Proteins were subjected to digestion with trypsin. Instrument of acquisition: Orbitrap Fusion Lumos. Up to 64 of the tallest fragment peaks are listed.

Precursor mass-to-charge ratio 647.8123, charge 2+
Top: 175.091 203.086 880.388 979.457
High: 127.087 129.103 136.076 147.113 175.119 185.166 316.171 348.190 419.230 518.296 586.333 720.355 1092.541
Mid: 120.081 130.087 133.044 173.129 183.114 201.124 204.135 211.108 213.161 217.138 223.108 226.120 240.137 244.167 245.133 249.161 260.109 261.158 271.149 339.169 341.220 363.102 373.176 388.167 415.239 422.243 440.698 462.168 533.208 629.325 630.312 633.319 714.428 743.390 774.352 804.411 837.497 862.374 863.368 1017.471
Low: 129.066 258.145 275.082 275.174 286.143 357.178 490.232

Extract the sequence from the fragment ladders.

A precursor at m/z 647.8123 with charge 2+ means a neutral mass of 1293.610 Da.

y series, read from the C-terminus, starting from water plus a proton (19.018):
y1 147.113: +128.095 = K
y2 261.158: +114.045 = N
y3 348.190: +87.032 = S
y4 419.230: +71.040 = A
y5 518.296: +99.066 = V
y6 633.319: +115.023 = D
y7 720.355: +87.036 = S
y8 880.388: +160.033 = C(+57.02)
y9 979.457: +99.069 = V
y10 1092.541: +113.084 = L/I
Between the last y ion and the whole peptide (MH+): 202.08 = a gap consistent with A + M, or D + S, or T + T

Reading the b ions from the N-terminus, with a proton (1.007) as the start:
b2 203.086: +202.079 = a gap consistent with A + M, or D + S, or T + T
b3 316.171: +113.085 = L/I
b4 415.239: +99.068 = V

These singly charged ions give only part of the sequence: {202.079}LVC(cam)SDVASNK. Leu and Ile weigh the same, so both are written L.

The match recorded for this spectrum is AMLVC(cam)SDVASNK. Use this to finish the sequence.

202.079 = AM (calculated 202.078)
Total: 1293.606 Da calculated, 1293.610 Da from the precursor.

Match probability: 99%
Explained peaks:
129.10 → y1-H2O+
130.09 → y1-NH3+
133.04 → Imm-C(cam)
147.11 → y1+
175.09 → a2+
185.17 → LV-CO internal
203.09 → b2+
213.16 → LV internal
217.14 → ML-CO internal
240.14 → VAS-H2O internal
245.13 → ML internal
258.15 → VAS internal
260.11 → VC(cam) internal
261.16 → y2+
286.14 → DVA internal
316.17 → b3+
348.19 → y3+
373.18 → SDVA internal
415.24 → b4+
419.23 → y4+
440.70 → y8++
462.17 → VC(cam)SD internal
490.23 → y9++
518.30 → y5+
633.32 → y6+
720.36 → y7+
862.37 → y8-H2O+
863.37 → y8-NH3+
880.39 → y8+
979.46 → y9+
1092.54 → y10+